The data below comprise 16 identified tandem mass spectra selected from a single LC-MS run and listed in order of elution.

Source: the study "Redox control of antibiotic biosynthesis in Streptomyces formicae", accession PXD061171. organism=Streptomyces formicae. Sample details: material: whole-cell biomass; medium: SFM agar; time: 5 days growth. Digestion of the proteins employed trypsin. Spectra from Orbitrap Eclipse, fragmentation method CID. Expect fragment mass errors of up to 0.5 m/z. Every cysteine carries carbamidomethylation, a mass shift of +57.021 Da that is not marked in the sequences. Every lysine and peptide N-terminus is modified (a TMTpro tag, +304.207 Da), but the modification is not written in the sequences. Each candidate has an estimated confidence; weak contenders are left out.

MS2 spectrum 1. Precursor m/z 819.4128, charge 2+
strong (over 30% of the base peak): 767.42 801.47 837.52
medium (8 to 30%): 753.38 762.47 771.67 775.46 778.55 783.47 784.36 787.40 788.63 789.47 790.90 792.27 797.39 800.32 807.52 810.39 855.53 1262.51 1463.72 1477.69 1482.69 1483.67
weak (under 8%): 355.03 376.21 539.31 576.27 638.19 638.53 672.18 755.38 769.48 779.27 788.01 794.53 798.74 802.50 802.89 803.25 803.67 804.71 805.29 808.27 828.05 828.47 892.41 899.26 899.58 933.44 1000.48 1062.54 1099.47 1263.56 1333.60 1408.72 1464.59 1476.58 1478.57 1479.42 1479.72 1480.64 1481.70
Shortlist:
#1 AYVTGHEQGTDR, 90%
Molecular formula: C63[13C]7H109N19[15N]2O24
Assignments:
- 376.21: b1
- 539.31: b2
- 576.27: y5
- 638.53: b3
- 778.55: b5-H2O
- 810.39: precursor-H2O²⁺
- 899.58: y8
- 933.44: b6
- 1000.48: y9
- 1062.54: b7
- 1099.47: y10
- 1262.51: y11
- 1263.56: y11+i
- 1463.72: b11
- 1464.59: b11+i

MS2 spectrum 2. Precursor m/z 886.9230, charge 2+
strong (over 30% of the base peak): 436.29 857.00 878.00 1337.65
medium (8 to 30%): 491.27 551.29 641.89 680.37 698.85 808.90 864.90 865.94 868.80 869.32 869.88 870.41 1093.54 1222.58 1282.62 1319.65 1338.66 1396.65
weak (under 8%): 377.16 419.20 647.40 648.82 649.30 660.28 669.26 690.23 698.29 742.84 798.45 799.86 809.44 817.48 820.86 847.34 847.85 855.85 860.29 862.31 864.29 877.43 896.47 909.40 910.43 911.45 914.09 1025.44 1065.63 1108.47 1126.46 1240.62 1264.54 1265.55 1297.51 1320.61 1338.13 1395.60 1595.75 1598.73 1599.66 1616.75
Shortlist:
#1 ADRTESEEDFGGR, 99%
Molecular formula: C66[13C]7H114N20[15N]2O29
Assignments:
- 419.20: y4-NH3
- 436.29: y4
- 491.27: b2
- 551.29: y5
- 641.89: y11²⁺
- 647.40: b3
- 680.37: y6
- 809.44: y7
- 877.43: b5
- 878.00: precursor-H2O²⁺
- 896.47: y8
- 1025.44: y9
- 1065.63: a7
- 1093.54: b7
- 1108.47: y10-H2O
- 1126.46: y10
- 1222.58: b8
- 1264.54: y11-H2O
- 1265.55: y11-NH3
- 1282.62: y11
- 1319.65: b9-H2O
- 1337.65: b9
- 1598.73: b12
- 1599.66: b12+i

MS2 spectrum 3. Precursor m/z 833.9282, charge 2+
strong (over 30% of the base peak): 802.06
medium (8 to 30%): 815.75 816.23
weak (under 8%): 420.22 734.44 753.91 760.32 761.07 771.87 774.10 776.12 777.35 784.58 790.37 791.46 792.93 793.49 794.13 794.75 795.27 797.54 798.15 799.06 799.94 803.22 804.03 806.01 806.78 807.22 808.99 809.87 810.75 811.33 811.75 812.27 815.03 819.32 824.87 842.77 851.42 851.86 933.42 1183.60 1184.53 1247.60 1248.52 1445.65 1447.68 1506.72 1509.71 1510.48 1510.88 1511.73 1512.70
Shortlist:
#1 DGASVGVGM(+15.99)GQVNR, 90%
Molecular formula: C61[13C]7H116N20[15N]2O24S
Assignments:
- 420.22: b1
- 734.44: b5
- 777.35: y7
- 824.87: precursor-H2O²⁺
- 1247.60: y13
- 1248.52: y13+i

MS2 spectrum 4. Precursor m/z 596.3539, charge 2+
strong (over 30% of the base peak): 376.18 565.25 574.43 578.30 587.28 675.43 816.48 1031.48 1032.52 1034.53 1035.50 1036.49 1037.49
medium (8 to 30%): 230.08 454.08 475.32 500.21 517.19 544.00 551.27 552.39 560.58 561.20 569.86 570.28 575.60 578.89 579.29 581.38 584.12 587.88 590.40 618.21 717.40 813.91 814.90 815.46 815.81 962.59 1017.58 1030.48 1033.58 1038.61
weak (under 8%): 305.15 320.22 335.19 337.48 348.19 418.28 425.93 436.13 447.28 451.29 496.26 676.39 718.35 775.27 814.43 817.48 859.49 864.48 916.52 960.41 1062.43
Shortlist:
#1 AVVTPSGTR, 99%
Molecular formula: C45[13C]7H91N13[15N]2O16
Assignments:
- 348.19: a1
- 376.18: b1
- 447.28: a2
- 475.32: b2
- 500.21: y5-NH3
- 517.19: y5
- 574.43: b3
- 575.60: b3+i
- 587.28: precursor-H2O²⁺
- 618.21: y6
- 675.43: b4
- 676.39: b4+i
- 717.40: y7
- 718.35: y7+i
- 816.48: y8
- 817.48: y8+i
- 859.49: b6
- 916.52: b7
- 1017.58: b8

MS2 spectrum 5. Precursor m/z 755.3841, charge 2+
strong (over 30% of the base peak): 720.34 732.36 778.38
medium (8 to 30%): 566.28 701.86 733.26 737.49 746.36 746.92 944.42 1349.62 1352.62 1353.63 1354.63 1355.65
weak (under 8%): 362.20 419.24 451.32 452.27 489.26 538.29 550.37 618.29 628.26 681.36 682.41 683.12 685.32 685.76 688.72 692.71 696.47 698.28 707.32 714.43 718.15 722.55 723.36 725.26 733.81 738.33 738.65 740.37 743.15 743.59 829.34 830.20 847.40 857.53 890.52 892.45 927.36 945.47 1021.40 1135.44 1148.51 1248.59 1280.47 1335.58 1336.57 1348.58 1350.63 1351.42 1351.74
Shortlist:
#1 GGFPDNENLSR, 99%
Molecular formula: C58[13C]7H101N17[15N]2O22
Assignments:
- 362.20: b1
- 419.24: b2
- 489.26: y4
- 538.29: a3
- 566.28: b3
- 618.29: y5
- 714.43: y6-H2O
- 732.36: y6
- 733.26: y6+i
- 746.36: precursor-H2O²⁺
- 778.38: b5
- 829.34: y7-H2O
- 847.40: y7
- 892.45: b6
- 927.36: y8-NH3
- 944.42: y8
- 945.47: y8+i
- 1021.40: b7
- 1135.44: b8
- 1148.51: y10
- 1248.59: b9
- 1335.58: b10
- 1336.57: b10+i

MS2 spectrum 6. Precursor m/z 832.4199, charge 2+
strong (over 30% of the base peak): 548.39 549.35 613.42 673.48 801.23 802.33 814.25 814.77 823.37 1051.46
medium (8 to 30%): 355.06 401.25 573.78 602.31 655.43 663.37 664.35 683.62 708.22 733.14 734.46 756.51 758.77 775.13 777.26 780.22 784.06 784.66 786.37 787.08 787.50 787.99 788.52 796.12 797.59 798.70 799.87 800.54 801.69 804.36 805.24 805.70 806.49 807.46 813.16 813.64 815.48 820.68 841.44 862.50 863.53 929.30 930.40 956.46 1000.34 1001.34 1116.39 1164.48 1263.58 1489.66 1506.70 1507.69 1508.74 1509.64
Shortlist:
#1 CQDDLDIVPER, 99%
Molecular formula: C63[13C]7H115N17[15N]2O25S
Assignments:
- 401.25: y3
- 613.42: y5
- 708.22: b3
- 841.44: y7
- 956.46: y8
- 1051.46: b6
- 1164.48: b7
- 1263.58: b8
- 1489.66: b10

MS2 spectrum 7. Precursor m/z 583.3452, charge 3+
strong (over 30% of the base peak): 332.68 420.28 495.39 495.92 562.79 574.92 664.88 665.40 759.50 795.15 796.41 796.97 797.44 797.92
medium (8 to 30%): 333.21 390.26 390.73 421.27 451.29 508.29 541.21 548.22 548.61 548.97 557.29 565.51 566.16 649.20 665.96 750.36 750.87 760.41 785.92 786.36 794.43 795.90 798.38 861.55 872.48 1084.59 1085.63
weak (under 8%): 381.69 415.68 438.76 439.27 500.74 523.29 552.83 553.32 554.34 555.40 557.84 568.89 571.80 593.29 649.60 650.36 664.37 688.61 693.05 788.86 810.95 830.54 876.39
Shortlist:
#1 DPLELPDGKR, 99%
Molecular formula: C65[13C]14H132N16[15N]4O23
Assignments:
- 332.68: y3²⁺
- 390.26: y4²⁺
- 420.28: b1
- 421.27: b1+i
- 438.76: y5²⁺
- 495.39: y6²⁺
- 664.37: y3
- 664.88: y9²⁺
- 759.50: b4
- 760.41: b4+i
- 872.48: b5
- 876.39: y5
- 1084.59: b7

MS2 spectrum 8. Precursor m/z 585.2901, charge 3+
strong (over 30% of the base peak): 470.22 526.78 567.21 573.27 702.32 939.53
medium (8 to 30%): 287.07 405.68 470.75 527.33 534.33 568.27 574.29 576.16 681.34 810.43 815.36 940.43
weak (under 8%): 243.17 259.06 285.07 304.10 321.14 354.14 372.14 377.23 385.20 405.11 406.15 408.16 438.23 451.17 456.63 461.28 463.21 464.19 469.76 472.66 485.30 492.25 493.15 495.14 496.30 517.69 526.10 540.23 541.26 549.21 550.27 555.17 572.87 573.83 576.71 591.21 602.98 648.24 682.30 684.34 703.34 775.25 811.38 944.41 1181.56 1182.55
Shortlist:
#1 SAAFEELEPGDER, 99%
Molecular formula: C69[13C]7H117N17[15N]2O28
Assignments:
- 287.07: y2-NH3 or y5²⁺
- 304.10: y2
- 405.68: b5²⁺
- 408.16: y7²⁺
- 461.28: b6-H2O²⁺
- 470.22: b6²⁺
- 472.66: y8²⁺
- 526.78: b7²⁺
- 534.33: b3
- 555.17: y5-H2O
- 573.27: y5
- 591.21: b8²⁺
- 681.34: b4
- 682.30: b4+i
- 702.32: y6
- 703.34: y6+i
- 810.43: b5
- 811.38: b5+i
- 815.36: y7
- 939.53: b6
- 940.43: b6+i
- 944.41: y8
- 1181.56: b8
- 1182.55: b8+i

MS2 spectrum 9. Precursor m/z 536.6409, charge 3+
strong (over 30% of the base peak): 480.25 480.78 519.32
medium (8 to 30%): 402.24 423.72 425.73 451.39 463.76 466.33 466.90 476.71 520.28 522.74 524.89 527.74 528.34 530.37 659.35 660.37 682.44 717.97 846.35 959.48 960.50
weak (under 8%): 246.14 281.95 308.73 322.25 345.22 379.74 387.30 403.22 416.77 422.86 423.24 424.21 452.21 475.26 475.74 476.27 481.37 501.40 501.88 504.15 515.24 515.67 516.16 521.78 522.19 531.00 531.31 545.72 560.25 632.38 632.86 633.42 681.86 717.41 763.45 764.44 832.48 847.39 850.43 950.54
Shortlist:
#1 TIPFSVEQGVAR, 90%
Molecular formula: C66[13C]7H119N17[15N]2O21
Assignments:
- 246.14: y2
- 345.22: y3
- 379.74: y7²⁺
- 402.24: y4
- 403.22: y4+i
- 423.72: y8²⁺
- 466.33: b6-H2O²⁺
- 501.40: b2-H2O
- 519.32: b2
- 530.37: y5
- 659.35: y6
- 763.45: b4
- 764.44: b4+i
- 832.48: b5-H2O
- 850.43: b5

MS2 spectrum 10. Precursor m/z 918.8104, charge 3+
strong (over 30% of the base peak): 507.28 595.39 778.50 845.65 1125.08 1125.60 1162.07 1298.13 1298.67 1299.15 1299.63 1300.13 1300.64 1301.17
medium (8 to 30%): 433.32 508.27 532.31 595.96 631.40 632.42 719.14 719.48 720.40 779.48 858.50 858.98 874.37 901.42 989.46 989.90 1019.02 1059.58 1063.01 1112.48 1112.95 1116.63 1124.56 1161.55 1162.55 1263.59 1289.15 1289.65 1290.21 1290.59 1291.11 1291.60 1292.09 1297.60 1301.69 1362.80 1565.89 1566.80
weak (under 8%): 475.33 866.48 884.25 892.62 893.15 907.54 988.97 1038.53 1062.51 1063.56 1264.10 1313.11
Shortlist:
#1 QVVFPYLNGQDLNSRPDSSASR, 90%
Molecular formula: C113[13C]7H189N33[15N]2O39
Assignments:
- 433.32: b1
- 507.28: y5
- 508.27: y5+i
- 532.31: b2
- 595.39: y11²⁺
- 631.40: b3
- 632.42: b3+i
- 719.48: y7
- 778.50: b4
- 779.48: b4+i
- 858.50: b5-NH3 or y8-NH3
- 858.98: y16²⁺
- 989.46: y18²⁺
- 1019.02: b15²⁺
- 1038.53: b6
- 1059.58: y10-NH3
- 1062.51: y19²⁺
- 1112.48: y20²⁺
- 1125.08: b17²⁺
- 1162.07: y21²⁺
- 1291.11: b21²⁺
- 1565.89: b11
- 1566.80: b11+i

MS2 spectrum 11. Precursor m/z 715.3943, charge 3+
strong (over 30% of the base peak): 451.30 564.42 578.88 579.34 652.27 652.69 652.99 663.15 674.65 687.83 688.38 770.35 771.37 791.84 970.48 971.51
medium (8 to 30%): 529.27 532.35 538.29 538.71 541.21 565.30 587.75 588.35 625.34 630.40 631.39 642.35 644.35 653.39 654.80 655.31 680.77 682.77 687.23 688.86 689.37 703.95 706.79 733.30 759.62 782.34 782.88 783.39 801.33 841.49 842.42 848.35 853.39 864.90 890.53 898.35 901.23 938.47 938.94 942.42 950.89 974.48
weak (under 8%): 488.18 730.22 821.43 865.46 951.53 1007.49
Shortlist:
#1 VLAAWETVEAPGADGVVR, 90%
Molecular formula: C90[13C]7H155N23[15N]2O29
Assignments:
- 588.35: b3
- 652.69: b9²⁺
- 655.31: y7-H2O
- 687.83: b10²⁺
- 770.35: y8
- 841.49: y9
- 970.48: y10
- 974.48: b6

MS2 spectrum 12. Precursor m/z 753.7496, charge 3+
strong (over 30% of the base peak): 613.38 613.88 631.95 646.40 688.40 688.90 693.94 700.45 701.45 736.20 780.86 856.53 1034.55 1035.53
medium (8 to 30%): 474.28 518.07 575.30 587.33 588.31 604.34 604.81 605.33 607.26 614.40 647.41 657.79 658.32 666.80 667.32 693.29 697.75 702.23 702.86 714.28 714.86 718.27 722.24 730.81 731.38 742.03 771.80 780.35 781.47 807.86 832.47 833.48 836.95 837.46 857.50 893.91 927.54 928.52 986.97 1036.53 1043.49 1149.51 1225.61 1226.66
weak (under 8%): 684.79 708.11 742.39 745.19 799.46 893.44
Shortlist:
#1 LEVWDSPNSAGVIIDALR, 99%
Molecular formula: C95[13C]7H164N24[15N]2O31
Assignments:
- 474.28: y4
- 587.33: y5
- 588.31: y5+i
- 613.38: y12²⁺
- 646.40: b3
- 647.41: b3+i
- 666.80: b9²⁺
- 700.45: y6
- 701.45: y6+i
- 702.86: b10²⁺
- 714.86: y14²⁺
- 730.81: b11²⁺
- 780.86: b12²⁺
- 799.46: y7
- 832.47: b4
- 833.48: b4+i
- 836.95: b13²⁺
- 856.53: y8
- 857.50: y8+i
- 893.44: b14²⁺
- 927.54: y9
- 928.52: y9+i
- 1034.55: b6
- 1035.53: b6+i
- 1225.61: y12

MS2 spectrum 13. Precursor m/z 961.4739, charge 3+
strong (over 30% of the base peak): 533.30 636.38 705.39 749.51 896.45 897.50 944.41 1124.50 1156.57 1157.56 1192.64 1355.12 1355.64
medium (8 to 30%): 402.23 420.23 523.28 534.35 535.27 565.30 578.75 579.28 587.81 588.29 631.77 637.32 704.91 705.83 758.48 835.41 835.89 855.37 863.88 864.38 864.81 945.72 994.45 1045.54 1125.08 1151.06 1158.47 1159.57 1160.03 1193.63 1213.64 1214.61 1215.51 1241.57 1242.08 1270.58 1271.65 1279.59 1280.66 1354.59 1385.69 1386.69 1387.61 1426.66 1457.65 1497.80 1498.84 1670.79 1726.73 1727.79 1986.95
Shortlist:
#1 DLPQWTFSFADGGPYPYAYQVR, 99%
Molecular formula: C131[13C]7H189N29[15N]2O37
Assignments:
- 402.23: y3
- 420.23: b1
- 523.28: b6²⁺
- 533.30: b2
- 534.35: b2+i
- 565.30: y4
- 578.75: y9²⁺
- 636.38: y5
- 637.32: y5+i
- 749.51: b10²⁺
- 758.48: b4
- 835.41: b12²⁺
- 864.38: b13²⁺
- 896.45: y7
- 944.41: b5
- 994.45: b15²⁺
- 1045.54: b6
- 1124.50: b17²⁺
- 1156.57: y9
- 1157.56: y9+i
- 1159.57: b18²⁺
- 1192.64: b7
- 1193.63: b7+i
- 1213.64: y10
- 1241.57: b19²⁺
- 1270.58: y11
- 1271.65: y11+i
- 1279.59: b8
- 1280.66: b8+i
- 1355.12: b21²⁺
- 1385.69: y12
- 1426.66: b9
- 1497.80: b10
- 1498.84: b10+i
- 1726.73: b13
- 1986.95: b15

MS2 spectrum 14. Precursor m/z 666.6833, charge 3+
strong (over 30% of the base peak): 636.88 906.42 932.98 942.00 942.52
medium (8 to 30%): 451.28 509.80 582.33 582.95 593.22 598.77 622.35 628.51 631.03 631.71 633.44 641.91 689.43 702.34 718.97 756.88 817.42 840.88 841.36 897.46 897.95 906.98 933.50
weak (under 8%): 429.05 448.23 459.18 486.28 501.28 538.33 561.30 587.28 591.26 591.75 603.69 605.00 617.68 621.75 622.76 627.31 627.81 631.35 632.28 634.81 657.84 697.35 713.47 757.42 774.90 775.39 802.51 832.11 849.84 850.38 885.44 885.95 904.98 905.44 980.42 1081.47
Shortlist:
#1 IAAEIDTYTETWLAP, 90%
Molecular formula: C86[13C]7H141N17[15N]2O29
Assignments:
- 486.28: y4
- 509.80: b7²⁺
- 582.33: b8-H2O²⁺
- 587.28: y5
- 641.91: b9²⁺
- 689.43: b4
- 756.88: b11²⁺
- 802.51: b5
- 817.42: y7
- 840.88: b12-H2O²⁺
- 897.46: b13-H2O²⁺
- 906.42: b13²⁺
- 932.98: b14-H2O²⁺
- 942.00: b14²⁺
- 980.42: y8
- 1081.47: y9

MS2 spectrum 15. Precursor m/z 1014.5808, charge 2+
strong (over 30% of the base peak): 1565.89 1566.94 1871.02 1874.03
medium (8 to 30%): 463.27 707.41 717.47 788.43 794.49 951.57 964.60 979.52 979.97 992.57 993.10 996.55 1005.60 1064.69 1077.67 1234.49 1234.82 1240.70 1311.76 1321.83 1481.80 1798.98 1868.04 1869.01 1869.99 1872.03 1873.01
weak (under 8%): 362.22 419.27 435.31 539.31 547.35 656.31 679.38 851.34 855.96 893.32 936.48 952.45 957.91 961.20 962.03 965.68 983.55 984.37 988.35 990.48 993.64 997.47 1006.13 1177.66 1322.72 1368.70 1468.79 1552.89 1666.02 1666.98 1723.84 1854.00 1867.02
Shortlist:
#1 GTPFSGLLYAGLAITSR, 99%
Molecular formula: C87[13C]7H151N21[15N]2O26
Assignments:
- 362.22: b1
- 435.31: a2
- 463.27: b2
- 547.35: y5
- 679.38: a4
- 707.41: b4
- 717.47: y7
- 788.43: y8
- 794.49: b5
- 851.34: b6
- 936.48: a7
- 951.57: y9
- 952.45: y9+i
- 964.60: b7
- 965.68: b7+i
- 1005.60: precursor-H2O²⁺
- 1064.69: y10
- 1077.67: b8
- 1177.66: y11
- 1234.82: y12
- 1240.70: b9
- 1311.76: b10
- 1321.83: y13
- 1322.72: y13+i
- 1368.70: b11
- 1468.79: y14
- 1481.80: b12
- 1552.89: b13
- 1565.89: y15
- 1566.94: y15+i
- 1666.02: b14
- 1854.00: b16

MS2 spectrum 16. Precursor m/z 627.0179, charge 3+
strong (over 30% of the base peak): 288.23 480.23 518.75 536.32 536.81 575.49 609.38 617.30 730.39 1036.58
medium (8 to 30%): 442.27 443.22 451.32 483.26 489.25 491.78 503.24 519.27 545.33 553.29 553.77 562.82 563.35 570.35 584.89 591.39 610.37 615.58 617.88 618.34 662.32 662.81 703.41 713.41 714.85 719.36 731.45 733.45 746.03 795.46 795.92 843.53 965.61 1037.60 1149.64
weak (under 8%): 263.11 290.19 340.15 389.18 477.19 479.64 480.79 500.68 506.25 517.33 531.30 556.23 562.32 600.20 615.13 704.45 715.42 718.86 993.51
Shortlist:
#1 VLWFDALINNVDR, 99%
Molecular formula: C81[13C]7H136N20[15N]2O23
Assignments:
- 290.19: y2
- 389.18: y3
- 503.24: y4
- 506.25: y9-H2O²⁺
- 517.33: b2
- 518.75: b6²⁺
- 575.49: b7²⁺
- 600.20: y5-NH3
- 617.30: y5
- 703.41: b3
- 704.45: b3+i
- 713.41: y6-NH3
- 730.39: y6
- 731.45: y6+i
- 746.03: b10²⁺
- 795.46: b11²⁺
- 843.53: y7
- 965.61: b5
- 1036.58: b6
- 1037.60: b6+i
- 1149.64: b7